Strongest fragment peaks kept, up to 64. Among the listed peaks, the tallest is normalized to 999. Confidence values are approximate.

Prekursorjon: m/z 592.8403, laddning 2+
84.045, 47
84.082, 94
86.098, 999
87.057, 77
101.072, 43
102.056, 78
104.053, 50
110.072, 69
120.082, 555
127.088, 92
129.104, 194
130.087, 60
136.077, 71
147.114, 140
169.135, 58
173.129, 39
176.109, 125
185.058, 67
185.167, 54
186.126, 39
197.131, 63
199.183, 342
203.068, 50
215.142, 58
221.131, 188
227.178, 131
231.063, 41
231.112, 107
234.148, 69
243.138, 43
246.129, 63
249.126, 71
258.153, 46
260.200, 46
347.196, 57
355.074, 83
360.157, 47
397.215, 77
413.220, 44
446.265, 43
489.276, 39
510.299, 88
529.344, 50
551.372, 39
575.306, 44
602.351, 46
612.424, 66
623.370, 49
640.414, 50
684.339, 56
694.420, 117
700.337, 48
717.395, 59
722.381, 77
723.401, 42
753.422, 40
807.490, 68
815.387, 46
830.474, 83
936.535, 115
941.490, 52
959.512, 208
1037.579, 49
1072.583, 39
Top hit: FTELAILYSK (prob. 99%)
Molecular formula: C57H89N11O16 | Theoretical neutral mass: 1183.6489 Da | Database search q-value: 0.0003 | Neutral mass: 1183.666 Da
Marked peaks: 86.098 [imm(L/I)], 120.082 [imm(F)], 199.183 [internal IL-CO], 129.104 [y1-H2O], 221.131 [a2], 147.114 [y1], 227.178 [internal IL], 694.420 [y6], 936.535 [y8], 231.112 [b2-H2O], 84.082 [imm(K-NH3)], 510.299 [y4], 102.056 [imm(E)], 397.215 [y3], 249.126 [b2], 136.077 [imm(Y)], 234.148 [y2], 807.490 [y7], 130.087 [y1-NH3], 215.142 [internal EL-CO], 1037.579 [y9], 623.370 [y5], 84.045 [imm(E-H2O)], 360.157 [b3-H2O], 243.138 [internal EL]

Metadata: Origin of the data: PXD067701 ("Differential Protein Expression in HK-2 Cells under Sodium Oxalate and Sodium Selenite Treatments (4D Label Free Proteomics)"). The sample derives from Homo sapiens. Recorded for this sample: strain: HK-2; material: cells; treatment: sodium oxalate. Protein cleavage by trypsin. The mass spectrometer used was Q Exactive, with HCD as the fragmentation method.